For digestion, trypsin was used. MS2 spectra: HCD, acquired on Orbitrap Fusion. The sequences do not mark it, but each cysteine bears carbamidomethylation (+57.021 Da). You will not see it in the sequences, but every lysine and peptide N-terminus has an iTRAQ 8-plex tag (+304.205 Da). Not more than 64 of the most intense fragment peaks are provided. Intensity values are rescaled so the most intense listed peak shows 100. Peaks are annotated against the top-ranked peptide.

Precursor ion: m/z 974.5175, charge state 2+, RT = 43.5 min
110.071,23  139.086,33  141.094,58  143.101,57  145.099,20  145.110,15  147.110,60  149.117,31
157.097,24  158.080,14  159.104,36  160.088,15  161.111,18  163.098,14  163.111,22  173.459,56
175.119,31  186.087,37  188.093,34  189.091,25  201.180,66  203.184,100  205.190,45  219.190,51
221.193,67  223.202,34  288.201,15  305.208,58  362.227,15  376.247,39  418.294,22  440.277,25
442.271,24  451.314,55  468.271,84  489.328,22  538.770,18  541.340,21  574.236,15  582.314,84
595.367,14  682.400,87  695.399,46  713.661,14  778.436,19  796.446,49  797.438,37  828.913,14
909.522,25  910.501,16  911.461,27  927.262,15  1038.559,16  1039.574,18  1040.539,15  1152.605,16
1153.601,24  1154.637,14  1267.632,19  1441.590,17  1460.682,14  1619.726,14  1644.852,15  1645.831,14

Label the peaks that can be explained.
y1+ (451.314) | y3+ (595.367) | y4+ (682.400) | b1+ (468.271) | b2+ (582.314) | b3+ (695.399) | b4+ (796.446) | b5+ (909.522) | b6+ (1038.559) | b7+ (1152.605) | b4-H2O+ (778.436) | a1+ (440.277) | whole tag (305.208)

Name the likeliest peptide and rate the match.
YNLTLENNSGSK - 90%